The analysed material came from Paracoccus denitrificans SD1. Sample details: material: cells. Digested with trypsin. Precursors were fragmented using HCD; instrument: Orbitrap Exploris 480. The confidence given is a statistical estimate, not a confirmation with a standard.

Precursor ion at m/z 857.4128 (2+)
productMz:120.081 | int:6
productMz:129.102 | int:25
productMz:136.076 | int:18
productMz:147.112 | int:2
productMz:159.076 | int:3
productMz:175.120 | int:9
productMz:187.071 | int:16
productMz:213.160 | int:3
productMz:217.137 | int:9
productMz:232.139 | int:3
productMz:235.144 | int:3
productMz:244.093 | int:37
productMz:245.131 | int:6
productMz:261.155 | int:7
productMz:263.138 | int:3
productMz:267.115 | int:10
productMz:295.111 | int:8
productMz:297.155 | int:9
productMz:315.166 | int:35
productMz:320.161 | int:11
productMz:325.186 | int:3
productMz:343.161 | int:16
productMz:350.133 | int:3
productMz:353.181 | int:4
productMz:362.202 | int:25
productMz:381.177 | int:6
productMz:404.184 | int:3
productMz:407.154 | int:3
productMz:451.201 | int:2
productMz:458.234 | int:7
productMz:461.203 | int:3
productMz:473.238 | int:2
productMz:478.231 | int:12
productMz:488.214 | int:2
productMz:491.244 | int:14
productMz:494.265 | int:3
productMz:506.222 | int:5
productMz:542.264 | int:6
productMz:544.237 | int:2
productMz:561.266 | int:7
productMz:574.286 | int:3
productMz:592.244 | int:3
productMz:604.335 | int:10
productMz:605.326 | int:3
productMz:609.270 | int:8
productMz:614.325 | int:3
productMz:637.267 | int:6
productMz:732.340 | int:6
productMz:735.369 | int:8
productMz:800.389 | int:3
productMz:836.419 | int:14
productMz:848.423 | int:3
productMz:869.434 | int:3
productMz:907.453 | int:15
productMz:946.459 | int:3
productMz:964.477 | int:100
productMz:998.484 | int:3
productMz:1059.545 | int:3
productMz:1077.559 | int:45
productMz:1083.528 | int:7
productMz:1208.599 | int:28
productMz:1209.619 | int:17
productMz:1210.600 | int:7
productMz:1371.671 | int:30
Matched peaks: y_1 +K (147.11), y_3 +GG (261.16), y_4 +T (362.20), y_5 +E (491.24), y_6 +L (604.34), y_7 +M (735.37), y_8 +T (836.42), y_9 +A (907.45), y_10 +G (964.48), y_11 +I (1077.56), y_12 +M (1208.60), y_13 +Y (1371.67), b_2 +GE (187.07), b_3 +G (244.09), b_4 +V (343.16), b_5 +Y (506.22), b_6 +M (637.27), y_1-H2O (129.10), y_5-H2O (473.24), y_10-H2O (946.46), y_11-H2O (1059.55), b_5-H2O (488.21), b_7-H2O (732.34), a_2 (159.08), a_4 (315.17), a_5 (478.23), a_6 (609.27), int. MI-CO (217.14), int. VY-CO (235.14), int. MI (245.13), int. VY (263.14), int. YM-CO (267.12), int. YM (295.11), int. GVY (320.16), int. GVYM (451.20), immonium Y (136.08)
Interpretation: GEGVYMIGATMLETGGK, 99%
Elemental formula: C73H120N18O25S2
Calculated mass: 1712.8113 Da
Backbone bonds with an ion: 14 of 16
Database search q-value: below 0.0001
Protein: Glycine oxidase (Pden_0041, A1AY14)
Precursor neutral mass: 1712.811 Da
Residues whose order the peaks leave open: G1-E2